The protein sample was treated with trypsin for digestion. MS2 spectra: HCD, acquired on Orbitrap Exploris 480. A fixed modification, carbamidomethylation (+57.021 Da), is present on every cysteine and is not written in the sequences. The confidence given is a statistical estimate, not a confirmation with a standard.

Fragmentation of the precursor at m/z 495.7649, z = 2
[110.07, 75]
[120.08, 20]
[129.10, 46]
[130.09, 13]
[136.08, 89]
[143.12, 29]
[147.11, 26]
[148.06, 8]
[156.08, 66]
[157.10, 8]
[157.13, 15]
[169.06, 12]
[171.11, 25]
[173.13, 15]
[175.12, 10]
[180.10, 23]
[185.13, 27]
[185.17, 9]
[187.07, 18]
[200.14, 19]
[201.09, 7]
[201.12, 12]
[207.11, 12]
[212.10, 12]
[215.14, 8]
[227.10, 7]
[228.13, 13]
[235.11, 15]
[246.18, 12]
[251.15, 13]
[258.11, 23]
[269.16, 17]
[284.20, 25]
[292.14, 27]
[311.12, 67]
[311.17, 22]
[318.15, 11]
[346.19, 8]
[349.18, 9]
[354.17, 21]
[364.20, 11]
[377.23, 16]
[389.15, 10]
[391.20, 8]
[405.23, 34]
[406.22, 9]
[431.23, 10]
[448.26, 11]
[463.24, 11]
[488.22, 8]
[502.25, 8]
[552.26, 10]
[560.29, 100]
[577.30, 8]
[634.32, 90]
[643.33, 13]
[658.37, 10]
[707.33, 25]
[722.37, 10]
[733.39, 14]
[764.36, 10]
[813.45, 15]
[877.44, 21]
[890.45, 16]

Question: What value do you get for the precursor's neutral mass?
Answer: 989.515 Da, which is the difference m/z − 1.00728 multiplied by 2.

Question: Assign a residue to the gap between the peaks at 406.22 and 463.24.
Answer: For a gap of 57.02, the match is glycine (G), with residue mass 57.02.

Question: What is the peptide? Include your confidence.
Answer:
1) IGIM(ox)PGHIH | 99%

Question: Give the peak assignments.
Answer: 110.07 is imm H | 143.12 is a2 | 156.08 is y1 | 171.11 is b2 | 251.15 is y2-H2O | 269.16 is y2 | 284.20 is b3 | 292.14 is int(PGH) | 318.15 is int(GIM(ox)) | 354.17 is y6²⁺ | 405.23 is int(PGHI) | 406.22 is y3 | 431.23 is b4 | 463.24 is y4 | 560.29 is y5 | 643.33 is y6-CH4SO | 707.33 is y6 | 722.37 is b7 | 877.44 is y8